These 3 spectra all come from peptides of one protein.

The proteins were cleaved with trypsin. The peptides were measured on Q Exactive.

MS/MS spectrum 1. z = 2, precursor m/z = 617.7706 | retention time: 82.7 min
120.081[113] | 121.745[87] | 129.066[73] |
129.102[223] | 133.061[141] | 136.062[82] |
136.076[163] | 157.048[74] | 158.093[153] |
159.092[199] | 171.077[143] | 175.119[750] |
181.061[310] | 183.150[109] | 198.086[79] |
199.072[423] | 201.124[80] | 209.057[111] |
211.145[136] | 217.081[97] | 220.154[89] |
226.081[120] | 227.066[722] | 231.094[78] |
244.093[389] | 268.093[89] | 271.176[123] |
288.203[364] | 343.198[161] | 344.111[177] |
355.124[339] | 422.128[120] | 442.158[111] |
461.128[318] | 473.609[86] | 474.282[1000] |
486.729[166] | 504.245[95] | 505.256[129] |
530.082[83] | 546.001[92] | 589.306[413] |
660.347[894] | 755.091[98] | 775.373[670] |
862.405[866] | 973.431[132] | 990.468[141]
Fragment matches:
474.282 → y3
660.347 → y5
862.405 → y7
175.119 → y1
227.066 → b2-H2O
775.373 → y6
589.306 → y4
244.093 → DQ internal
288.203 → y2
355.124 → b3-H2O
159.092 → W immonium
486.729 → y8-H2O++
158.093 → y1-NH3
990.468 → y8
973.431 → y8-NH3
271.176 → y2-NH3
442.158 → b4-H2O
217.081 → a2
Proposed sequence: EDQSDADWLR (secure, 99%)

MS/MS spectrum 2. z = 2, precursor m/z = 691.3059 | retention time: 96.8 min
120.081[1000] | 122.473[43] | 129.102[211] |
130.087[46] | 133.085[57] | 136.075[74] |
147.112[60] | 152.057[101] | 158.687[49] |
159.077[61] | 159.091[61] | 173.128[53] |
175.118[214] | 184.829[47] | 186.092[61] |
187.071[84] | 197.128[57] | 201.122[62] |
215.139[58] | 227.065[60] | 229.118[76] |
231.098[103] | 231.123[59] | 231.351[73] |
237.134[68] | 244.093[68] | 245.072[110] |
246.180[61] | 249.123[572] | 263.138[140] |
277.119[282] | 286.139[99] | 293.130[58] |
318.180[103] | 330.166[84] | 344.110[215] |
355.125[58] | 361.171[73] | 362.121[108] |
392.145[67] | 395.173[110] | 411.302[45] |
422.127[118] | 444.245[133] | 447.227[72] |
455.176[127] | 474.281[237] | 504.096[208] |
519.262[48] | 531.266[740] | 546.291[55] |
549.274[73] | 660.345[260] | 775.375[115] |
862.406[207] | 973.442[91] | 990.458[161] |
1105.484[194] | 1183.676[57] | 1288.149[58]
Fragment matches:
120.081 → F immonium
249.123 → a2
277.119 → b2
660.345 → y5
474.281 → y3
175.118 → y1
862.406 → y7
1105.484 → y9
990.458 → y8
775.375 → y6
973.442 → y8-NH3
187.071 → DA internal
244.093 → DQ internal
392.145 → b3
159.077 → DA-CO internal
159.091 → W immonium
Proposed sequence: FEDQSDADWLR (secure, 99%)

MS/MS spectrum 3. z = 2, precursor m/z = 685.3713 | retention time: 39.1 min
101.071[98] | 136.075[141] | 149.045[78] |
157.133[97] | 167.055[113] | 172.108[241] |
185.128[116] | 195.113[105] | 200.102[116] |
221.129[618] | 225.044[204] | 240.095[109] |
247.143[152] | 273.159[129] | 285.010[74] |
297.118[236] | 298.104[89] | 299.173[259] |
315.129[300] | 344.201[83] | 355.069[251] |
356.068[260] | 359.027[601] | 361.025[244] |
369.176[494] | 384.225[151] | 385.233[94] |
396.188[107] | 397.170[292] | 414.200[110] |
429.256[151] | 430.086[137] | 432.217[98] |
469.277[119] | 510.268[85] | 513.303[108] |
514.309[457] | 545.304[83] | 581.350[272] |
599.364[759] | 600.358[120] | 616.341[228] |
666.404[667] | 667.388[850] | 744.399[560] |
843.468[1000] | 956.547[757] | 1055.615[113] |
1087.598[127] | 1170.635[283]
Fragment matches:
843.468 → y7
956.547 → y8
744.399 → y6
315.129 → b3
397.170 → b4-NH3
1170.635 → y10
299.173 → VQA internal
172.108 → a2
297.118 → b3-H2O
616.341 → y5
200.102 → b2
1055.615 → y9
414.200 → b4
396.188 → b4-H2O
432.217 → y3
101.071 → a1
298.104 → b3-NH3
545.304 → y4
Proposed sequence: QADVIVQAIRQE (probable, 90%)

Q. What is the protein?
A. adenosine deaminase (AFUA_3G15090, Q4WZ26, Aspergillus fumigatus).

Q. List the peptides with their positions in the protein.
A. QADVIVQAIRQE (66-77), FEDQSDADWLR (529-539), EDQSDADWLR (530-539).

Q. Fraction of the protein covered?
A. 23 of 587 residues; coverage 4%.